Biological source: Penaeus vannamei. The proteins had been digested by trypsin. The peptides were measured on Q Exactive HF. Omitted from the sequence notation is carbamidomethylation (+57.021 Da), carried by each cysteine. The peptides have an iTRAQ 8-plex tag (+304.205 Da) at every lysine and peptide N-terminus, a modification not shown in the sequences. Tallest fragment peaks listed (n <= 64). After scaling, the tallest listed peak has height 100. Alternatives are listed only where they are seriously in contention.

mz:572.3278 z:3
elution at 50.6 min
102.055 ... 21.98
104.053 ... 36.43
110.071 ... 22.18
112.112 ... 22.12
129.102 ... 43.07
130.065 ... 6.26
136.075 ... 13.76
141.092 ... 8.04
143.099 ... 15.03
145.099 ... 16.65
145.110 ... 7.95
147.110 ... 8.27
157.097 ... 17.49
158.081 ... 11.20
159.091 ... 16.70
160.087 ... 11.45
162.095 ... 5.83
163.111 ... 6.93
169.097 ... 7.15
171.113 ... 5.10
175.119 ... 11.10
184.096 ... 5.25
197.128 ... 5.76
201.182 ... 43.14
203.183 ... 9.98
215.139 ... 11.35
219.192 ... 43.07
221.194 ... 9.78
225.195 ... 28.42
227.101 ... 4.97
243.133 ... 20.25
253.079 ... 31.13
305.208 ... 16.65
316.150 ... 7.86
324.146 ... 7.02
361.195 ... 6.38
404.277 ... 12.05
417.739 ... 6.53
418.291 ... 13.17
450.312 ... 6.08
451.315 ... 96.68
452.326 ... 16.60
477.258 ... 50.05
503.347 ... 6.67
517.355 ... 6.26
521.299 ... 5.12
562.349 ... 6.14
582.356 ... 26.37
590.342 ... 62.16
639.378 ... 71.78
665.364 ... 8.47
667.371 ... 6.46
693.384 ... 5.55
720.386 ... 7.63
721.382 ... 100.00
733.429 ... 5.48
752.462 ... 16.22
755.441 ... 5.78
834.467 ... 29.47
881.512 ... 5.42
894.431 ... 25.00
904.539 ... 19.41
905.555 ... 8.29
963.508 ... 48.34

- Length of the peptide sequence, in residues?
  The peptide has 10 residues.

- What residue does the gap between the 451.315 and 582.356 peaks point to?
  Observed difference: 131.041. Matching residue: methionine (M). Residue mass: 131.040.

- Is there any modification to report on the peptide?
  No, none.

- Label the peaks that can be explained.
  451.315: y1
582.356: y2
639.378: y3
752.462: y4
477.258: b2
590.342: b3
721.382: b4
834.467: b5
963.508: b6
562.349: a3
693.384: a4
171.113: internal LG
215.139: internal LE-CO
243.133: internal LE
102.055: imm(E)
104.053: imm(M)

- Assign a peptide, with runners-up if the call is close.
  GDIMLELGMK
How sure: 99%

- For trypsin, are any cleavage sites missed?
  Zero.

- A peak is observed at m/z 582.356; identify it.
  The signal at m/z 582.356 corresponds to y2, namely the last 2 residues (MK), charge 1+.

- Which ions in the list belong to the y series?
  y1, y2, y3 and y4.